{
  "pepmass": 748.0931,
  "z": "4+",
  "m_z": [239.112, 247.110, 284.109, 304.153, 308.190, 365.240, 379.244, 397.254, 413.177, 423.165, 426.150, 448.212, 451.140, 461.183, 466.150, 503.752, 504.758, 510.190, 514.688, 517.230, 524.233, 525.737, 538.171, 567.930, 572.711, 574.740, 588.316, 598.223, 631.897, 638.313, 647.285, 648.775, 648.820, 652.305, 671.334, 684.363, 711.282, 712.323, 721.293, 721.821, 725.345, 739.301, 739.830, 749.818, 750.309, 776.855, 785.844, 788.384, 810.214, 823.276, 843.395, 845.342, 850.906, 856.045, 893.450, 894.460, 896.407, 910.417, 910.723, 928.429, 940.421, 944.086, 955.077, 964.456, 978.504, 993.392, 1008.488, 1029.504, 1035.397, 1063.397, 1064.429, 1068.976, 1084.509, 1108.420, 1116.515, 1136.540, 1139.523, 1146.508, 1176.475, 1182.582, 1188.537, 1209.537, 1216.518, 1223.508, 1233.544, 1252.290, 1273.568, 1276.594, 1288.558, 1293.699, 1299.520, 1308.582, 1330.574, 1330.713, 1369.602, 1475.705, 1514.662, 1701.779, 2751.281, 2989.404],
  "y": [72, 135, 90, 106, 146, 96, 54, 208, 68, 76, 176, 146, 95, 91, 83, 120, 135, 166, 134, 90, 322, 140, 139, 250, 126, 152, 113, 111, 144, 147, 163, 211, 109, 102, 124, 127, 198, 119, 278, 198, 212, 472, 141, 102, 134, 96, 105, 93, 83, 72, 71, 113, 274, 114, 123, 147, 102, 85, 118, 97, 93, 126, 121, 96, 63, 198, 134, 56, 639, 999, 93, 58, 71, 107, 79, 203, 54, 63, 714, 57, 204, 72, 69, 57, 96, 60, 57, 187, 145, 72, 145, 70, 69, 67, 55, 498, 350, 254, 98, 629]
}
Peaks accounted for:
| m/z | ion |
|---|---|
| 397.254 | y3 |
| 503.752 | y8^2 |
| 1475.705 | y12 |
| 850.906 | y14^2 |
| 1063.397 | b9 |
| 1176.475 | b10 |
| 1514.662 | b13 |
| 910.723 | b23^3 |
| 379.244 | y3-H2O |
| 1233.544 | y10-NH3 |
| 423.165 | b4-H2O |
| 1369.602 | b12-NH3 |
| 1288.558 | b22-NH3^2 |
| 1035.397 | a9 |
| 510.190 | internal-EDQH |
Matches:
#1 (pyro)-QQSNTC(cam)HSHLLPQPQEDQHQDTHLK [0.90]
Modified residues: cyclisation to pyroglutamate on the N-terminus and carbamidomethylation on C6 | Chemical formula: C124H189N41O44S | Calculated monoisotopic mass: 2988.3533 Da | Precursor mass error: -3.3 ppm | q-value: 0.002 | Protein match: Dipeptidase 3 (Dpep3, Q9DA79) | Location: 426-450 | Residues the ladder does not order: Q1-H9, P12-Q13, P14-D17, Q18-T22, L24-K25

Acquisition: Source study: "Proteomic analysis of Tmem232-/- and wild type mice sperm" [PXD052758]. The sample comes from Mus musculus. The sample: material: sperm from caudal epididymis; time: 8 weeks old; multiplexed genotypes: Tmem232 knockout and wild type. Proteins were proteolysed with trypsin. The instrument used was timsTOF Pro. These are deconvoluted peaks, so an ion of higher charge, the precursor included, can appear at its 1+ m/z.